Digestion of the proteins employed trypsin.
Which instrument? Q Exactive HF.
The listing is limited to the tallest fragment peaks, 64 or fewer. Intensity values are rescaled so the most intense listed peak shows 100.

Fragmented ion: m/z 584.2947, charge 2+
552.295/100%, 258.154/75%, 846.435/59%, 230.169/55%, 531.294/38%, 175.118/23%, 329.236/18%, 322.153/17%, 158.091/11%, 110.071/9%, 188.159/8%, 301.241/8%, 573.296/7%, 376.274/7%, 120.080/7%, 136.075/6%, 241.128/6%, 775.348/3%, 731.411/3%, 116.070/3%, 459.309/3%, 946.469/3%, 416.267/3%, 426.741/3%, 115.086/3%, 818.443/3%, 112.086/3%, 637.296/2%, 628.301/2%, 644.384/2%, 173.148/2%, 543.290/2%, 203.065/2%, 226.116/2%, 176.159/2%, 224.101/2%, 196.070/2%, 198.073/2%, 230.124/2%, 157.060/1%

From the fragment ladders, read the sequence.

The precursor sits at m/z 584.2947 with charge 2+, so the neutral mass is 1166.575 Da.

y series, read from the C-terminus, beginning at water plus a proton (19.018):
y1 175.118: +156.100 = R
y2 322.153: +147.035 = M(+15.99)
y(n) 637.296: +315.143 = an unassigned stretch
Remainder from the last y ion to MH+: 530.29 = a gap consistent with D + W, after taking off the terminal +229.16

b series, read from the N-terminus, beginning at a proton (1.007):
b1 329.236: +328.229 = V with the terminal +229.16
b2 416.267: +87.031 = S
b3 531.294: +115.027 = D
b4 644.384: +113.090 = L/I
b5 731.411: +87.027 = S
b6 846.435: +115.024 = D
The last b ion falls 303.14 short of MH+ minus water, which corresponds to a gap consistent with M(+15.99) + R

The peptide matched here is [+229.1629]-VSDLSDM[+15.9949]R; its mass is calculated as 1166.580 Da. Telling L from I takes more than these masses.

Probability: 0.99
Fragment annotation:
ion	m/z
imm R-NH3	112.086
y1-NH3	158.091
y1	175.118
whole tag	230.169
y2-CH4SO	258.154
a1	301.241
y2	322.153
b1	329.236
b2	416.267
b3	531.294
prec-CH4SO^2	552.295
y5-CH4SO	573.296
y5	637.296
b4	644.384
b5	731.411
a6	818.443
b6	846.435